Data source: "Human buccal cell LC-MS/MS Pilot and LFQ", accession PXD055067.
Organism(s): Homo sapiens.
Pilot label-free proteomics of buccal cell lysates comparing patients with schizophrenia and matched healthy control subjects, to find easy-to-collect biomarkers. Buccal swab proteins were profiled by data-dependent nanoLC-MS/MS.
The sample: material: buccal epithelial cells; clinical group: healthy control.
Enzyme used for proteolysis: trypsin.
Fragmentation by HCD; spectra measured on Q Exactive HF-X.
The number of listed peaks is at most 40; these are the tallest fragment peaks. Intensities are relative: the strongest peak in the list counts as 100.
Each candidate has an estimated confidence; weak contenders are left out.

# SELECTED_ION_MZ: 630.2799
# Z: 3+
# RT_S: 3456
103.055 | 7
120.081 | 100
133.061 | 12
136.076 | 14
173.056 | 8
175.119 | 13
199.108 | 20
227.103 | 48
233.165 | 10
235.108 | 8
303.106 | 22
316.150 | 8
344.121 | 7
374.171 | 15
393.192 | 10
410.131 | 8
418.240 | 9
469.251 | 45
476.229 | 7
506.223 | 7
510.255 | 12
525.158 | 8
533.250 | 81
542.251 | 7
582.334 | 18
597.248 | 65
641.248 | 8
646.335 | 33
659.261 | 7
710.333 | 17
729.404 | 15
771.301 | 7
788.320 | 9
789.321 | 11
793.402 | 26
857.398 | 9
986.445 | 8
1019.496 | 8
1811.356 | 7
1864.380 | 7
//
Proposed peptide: DGNGTVDFPEFLGM(ox)M(ox)AR
Conf.: 0.99
Also possible: none
Modified residues: oxidation on M14 and oxidation on M15
Error: +2.5 ppm
Intensity explained: 71%
Bond coverage: 10 of 16
Taxon: Homo sapiens
Residues the ladder does not order: D1-G2, N3-G4, T5-D7, G13-M14, M15-A16
Fragment matches:
y1: 175.119
y3: 393.192
y5: 597.248
y6: 710.333
y7: 857.398
y8: 986.445
y9++: 542.251
b2: 173.056
b4: 344.121
b7: 659.261
y4-CH4SO: 476.229
y6-CH4SO: 646.335
y7-CH4SO: 793.402
y9-CH4SO: 1019.496
y9-CH4SO++: 510.255
y9-H2O++: 533.250
b7-H2O: 641.248
b8-H2O: 788.320
PE-CO internal: 199.108
PE internal: 227.103
TVD internal: 316.150
FPE internal: 374.171
imm F: 120.081